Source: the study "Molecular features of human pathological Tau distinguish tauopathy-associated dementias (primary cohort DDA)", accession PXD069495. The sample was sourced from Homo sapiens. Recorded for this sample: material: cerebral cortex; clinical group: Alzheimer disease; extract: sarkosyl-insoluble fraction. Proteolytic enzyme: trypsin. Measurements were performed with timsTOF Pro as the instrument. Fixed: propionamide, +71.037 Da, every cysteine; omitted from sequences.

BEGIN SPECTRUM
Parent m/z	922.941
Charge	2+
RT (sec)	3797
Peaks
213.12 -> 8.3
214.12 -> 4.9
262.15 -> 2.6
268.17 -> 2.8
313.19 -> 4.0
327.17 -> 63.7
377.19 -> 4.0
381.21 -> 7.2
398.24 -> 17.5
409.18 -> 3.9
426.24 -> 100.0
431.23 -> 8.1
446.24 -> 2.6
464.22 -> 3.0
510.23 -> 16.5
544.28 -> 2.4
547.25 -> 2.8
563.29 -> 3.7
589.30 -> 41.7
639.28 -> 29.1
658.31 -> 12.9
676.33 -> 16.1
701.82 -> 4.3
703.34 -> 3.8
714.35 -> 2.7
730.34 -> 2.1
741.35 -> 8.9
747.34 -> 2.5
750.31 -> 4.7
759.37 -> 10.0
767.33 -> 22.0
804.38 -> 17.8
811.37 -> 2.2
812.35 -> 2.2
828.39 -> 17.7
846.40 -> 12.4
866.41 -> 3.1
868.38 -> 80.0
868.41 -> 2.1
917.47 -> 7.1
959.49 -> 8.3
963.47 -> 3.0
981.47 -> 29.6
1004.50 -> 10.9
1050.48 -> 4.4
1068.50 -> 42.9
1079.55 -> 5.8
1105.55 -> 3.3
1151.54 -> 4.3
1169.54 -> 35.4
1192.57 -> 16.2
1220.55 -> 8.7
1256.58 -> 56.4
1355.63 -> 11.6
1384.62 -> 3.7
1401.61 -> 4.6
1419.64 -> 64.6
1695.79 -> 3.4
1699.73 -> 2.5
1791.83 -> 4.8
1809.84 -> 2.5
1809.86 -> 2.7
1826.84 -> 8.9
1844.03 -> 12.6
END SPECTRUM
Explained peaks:
mz,ion
262.15,y2
409.18,y3
510.23,y4
639.28,y5
767.33,y6
868.38,y7
981.47,y8
1068.50,y9
1169.54,y10
1256.58,y11
1419.64,y12
866.41,y15++
327.17,b3
426.24,b4
589.30,b5
676.33,b6
446.24,y4-CH4SO
750.31,y6-NH3
804.38,y7-CH4SO
917.47,y8-CH4SO
963.47,y8-H2O
1004.50,y9-CH4SO
1050.48,y9-H2O
1105.55,y10-CH4SO
1151.54,y10-H2O
1192.57,y11-CH4SO
1401.61,y12-H2O
759.37,b7-H2O
846.40,b8-H2O
959.49,b9-H2O
398.24,a4
214.12,int(VN)
313.19,int(VNV)
464.22,int(NVYS)
Best hit: [Acetyl]-AVNVYSTSITQETM[Oxidation]SR
Chance of being right: 99%
Formula: C76H125N21O30S; Backbone bonds with an ion: 13 of 15; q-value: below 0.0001; Protein match: Microtubule-associated protein RP/EB family member 2 (MAPRE2, Q15555); Taxon: Homo sapiens; Order not fixed by the main ion series: V2-N3, S15-R16